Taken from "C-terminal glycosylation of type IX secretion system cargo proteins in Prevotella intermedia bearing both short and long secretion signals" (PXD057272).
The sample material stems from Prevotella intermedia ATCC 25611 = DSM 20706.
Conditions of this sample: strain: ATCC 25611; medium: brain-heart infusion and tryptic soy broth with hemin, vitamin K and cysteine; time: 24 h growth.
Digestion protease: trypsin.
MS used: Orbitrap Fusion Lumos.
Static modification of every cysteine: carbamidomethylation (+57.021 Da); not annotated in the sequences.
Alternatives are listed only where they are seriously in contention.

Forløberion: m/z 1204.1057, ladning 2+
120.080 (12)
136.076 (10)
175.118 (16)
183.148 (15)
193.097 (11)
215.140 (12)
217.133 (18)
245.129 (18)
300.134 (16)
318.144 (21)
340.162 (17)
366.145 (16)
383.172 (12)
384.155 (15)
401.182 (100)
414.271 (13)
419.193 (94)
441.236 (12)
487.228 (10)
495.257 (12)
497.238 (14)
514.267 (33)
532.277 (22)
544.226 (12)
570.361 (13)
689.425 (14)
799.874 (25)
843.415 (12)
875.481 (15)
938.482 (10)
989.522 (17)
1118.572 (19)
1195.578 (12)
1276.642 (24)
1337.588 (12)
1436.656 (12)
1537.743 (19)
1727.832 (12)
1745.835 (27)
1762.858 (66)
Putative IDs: {"(ac)-QFTLLPQNFSAENGELTNTLK": 0.90}
Formula: C107H167N27O36; Calculated mass: 2406.2067 Da; Explained intensity: 67%
Peak annotations:
401.18 → b3-H2O
419.19 → b3
1762.86 → y16
514.27 → b4-H2O
1745.84 → y16-NH3
1276.64 → y12
532.28 → b4
318.14 → b2
1118.57 → y10
1537.74 → y14
340.16 → PQN internal
989.52 → y9
300.13 → b2-H2O
875.48 → y8
689.43 → y6
215.14 → TL internal
120.08 → immonium F
1195.58 → parent-NH3++
487.23 → PQNF internal
938.48 → y17++